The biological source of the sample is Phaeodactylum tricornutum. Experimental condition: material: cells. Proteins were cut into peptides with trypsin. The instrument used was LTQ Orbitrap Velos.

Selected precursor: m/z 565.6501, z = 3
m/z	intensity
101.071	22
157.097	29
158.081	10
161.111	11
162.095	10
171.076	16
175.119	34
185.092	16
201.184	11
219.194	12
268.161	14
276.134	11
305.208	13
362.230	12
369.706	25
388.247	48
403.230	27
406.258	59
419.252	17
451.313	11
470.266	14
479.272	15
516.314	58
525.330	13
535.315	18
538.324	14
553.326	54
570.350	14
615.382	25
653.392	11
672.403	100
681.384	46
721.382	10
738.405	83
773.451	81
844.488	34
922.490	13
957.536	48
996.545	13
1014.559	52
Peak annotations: 175.119 y1 +R, 403.230 y3 +VE, 516.314 y4 +I, 615.382 y5 +V, 672.403 y6 +G, 773.451 y7 +T, 844.488 y8 +A, 957.536 y9 +P[+15.9949], 479.272 y9^2, 1014.559 y10 +G, 406.258 b1 +[+304.2054]-T, 553.326 b2 +F, 681.384 b3 +Q, 738.405 b4 +G, 922.490 b6 +P[+15.9949]A, 470.266 y9-18^2, 996.545 y10-18, 535.315 b2-18, 721.382 b4-17, 525.330 a2, 653.392 a3, 157.097 int(GV), 171.076 int(GP[+15.9949]), 185.092 int(P[+15.9949]A), 276.134 int(FQ), 101.071 immonium Q
Shortlist:
#1 [+304.2054]-TFQGP[+15.9949]ATGVIVER [probable]
PTMs: an iTRAQ 8-plex tag on the N-terminus and oxidation on P5
Chemical formula: C68[13C]7H123N20[15N]O23
Calculated monoisotopic mass: 1693.9306 Da
Intensity explained: 80%
Protein: Ribulose bisphosphate carboxylase large chain (rbcL, Q9TK52)
Position in protein: 151-163
Species: Phaeodactylum tricornutum
Residues whose order the peaks leave open: V11-E12